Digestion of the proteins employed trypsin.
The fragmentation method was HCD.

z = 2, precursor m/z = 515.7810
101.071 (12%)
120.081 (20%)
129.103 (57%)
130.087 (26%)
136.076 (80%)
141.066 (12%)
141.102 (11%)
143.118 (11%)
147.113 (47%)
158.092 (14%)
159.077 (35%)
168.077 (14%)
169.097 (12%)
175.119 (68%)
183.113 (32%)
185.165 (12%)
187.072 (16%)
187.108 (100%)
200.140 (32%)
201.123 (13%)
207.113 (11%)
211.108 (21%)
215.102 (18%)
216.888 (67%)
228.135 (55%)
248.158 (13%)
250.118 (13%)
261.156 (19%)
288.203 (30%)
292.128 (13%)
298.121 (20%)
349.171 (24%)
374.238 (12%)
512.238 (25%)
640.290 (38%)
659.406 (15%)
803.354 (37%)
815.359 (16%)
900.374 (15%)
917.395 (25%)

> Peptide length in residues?
Residues: 10.

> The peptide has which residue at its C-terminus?
Lysine, symbol K.

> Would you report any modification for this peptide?
No modifications to list.

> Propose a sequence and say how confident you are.
- DANASVVLNK | almost certain

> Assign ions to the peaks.
147.113 (y1) | 261.156 (y2) | 374.238 (y3) | 659.406 (y6) | 187.072 (b2) | 129.103 (y1-H2O) | 130.087 (y1-NH3) | 640.290 (b7-NH3) | 159.077 (a2)

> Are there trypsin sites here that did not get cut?
Zero missed sites.

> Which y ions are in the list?
y1, y2, y3 and y6.

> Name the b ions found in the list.
b2.

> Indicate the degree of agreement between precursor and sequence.
Referenced to the computed m/z of 515.7800, the error is +1.9 ppm.